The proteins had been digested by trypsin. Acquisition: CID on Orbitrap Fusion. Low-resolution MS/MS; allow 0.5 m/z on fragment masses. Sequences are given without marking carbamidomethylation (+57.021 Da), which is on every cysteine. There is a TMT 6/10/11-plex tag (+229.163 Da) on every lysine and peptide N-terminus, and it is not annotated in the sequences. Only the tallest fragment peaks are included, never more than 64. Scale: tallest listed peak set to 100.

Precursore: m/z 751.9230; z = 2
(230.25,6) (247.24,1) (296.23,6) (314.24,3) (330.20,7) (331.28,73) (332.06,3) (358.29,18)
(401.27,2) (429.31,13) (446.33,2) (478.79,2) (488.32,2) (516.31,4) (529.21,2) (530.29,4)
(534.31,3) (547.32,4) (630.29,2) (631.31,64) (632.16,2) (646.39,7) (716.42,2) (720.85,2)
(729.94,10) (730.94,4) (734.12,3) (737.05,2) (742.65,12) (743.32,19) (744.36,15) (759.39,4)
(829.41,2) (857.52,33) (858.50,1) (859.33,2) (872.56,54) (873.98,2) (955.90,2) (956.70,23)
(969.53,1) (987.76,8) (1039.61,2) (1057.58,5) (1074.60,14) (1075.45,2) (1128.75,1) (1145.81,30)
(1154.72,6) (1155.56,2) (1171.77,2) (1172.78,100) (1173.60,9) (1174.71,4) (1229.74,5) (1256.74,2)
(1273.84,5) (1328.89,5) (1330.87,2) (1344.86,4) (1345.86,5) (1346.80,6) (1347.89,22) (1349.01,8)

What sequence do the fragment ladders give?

Precursor m/z = 751.9230, charge = 2+, neutral mass = 1501.831 Da.

y-ion series, C-terminus onward, starting at 19.018 (water plus a proton):
y? 331.28: +312.26 = possibly R + R
y? 446.33: +115.05 = D
y? 547.32: +100.99 = T
y? 646.39: +99.07 = V
y? 759.39: +113.00 = L/I
y? 872.56: +113.17 = L/I
y? 1074.60: +202.04 = possibly A + M, or D + S, or T + T (order not shown)
y? 1145.81: +71.21 = A
Step from the final y ion to the whole peptide (MH+): 357.03 = Q with the terminal +229.16

b fragments, read from the N-terminus, starting with one proton (1.007):
b1 358.29: +357.28 = Q with the terminal +229.16
b2 429.31: +71.02 = A
b3 516.31: +87.00 = S
b4 631.31: +115.00 = D
b6 857.52: +226.21 = possibly E + P, or L/I + L/I (order not shown)
b7 956.70: +99.18 = V
b9 1172.78: +216.08 = possibly D + T, or E + S (order not shown)
b10 1229.74: +56.96 = G
b11 1328.89: +99.15 = V
From the end of the b ladder to the whole peptide (MH+, less water): 155.94 = R

The peptide that matches is QASDLIVTDGVR, with a calculated mass of 1501.830 Da. The mass differences alone cannot distinguish L from I.

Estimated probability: 0.99
Peak labels: 314.24: y3-17, 330.20: a1, 331.28: y3, 358.29: b1, 401.27: a2, 429.31: b2, 446.33: y4, 488.32: a3, 516.31: b3, 530.29: y5-17, 547.32: y5, 631.31: b4, 632.16: b4 13C, 646.39: y6, 759.39: y7, 857.52: b6, 858.50: b6 13C, 872.56: y8, 956.70: b7, 969.53: y9-18, 1039.61: b8-18, 1074.60: y10, 1075.45: y10 13C, 1145.81: y11, 1154.72: b9-18, 1172.78: b9, 1173.60: b9 13C, 1229.74: b10, 1328.89: b11